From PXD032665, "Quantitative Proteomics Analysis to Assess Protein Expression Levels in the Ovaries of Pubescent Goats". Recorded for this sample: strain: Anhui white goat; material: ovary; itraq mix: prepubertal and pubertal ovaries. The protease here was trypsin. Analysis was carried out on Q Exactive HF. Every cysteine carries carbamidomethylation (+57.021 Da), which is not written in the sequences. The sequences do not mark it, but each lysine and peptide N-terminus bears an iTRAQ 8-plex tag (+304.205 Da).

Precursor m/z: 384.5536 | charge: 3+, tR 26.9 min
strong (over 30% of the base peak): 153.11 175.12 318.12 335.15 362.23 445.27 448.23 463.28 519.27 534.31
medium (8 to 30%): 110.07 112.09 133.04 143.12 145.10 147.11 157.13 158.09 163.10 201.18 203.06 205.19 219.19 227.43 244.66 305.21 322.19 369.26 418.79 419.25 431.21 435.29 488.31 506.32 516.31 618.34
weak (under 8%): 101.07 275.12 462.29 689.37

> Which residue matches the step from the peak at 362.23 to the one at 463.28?
The residue mass of threonine (T) is 101.05, which matches the gap of 101.05.

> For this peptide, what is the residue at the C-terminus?
Arginine, R.

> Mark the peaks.
112.09 imm R-NH3, 133.04 imm C(cam), 158.09 y1-NH3, 175.12 y1, 318.12 y2-NH3, 335.15 y2, 362.23 b1, 431.21 y3-NH3, 435.29 a2, 445.27 b2-H2O, 448.23 y3, 463.28 b2, 506.32 a3, 516.31 b3-H2O, 519.27 y4, 534.31 b3, 618.34 y5, 689.37 y6

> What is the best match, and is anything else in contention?
GTAVAICR (secure, 99%)

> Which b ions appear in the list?
b1, b2 and b3.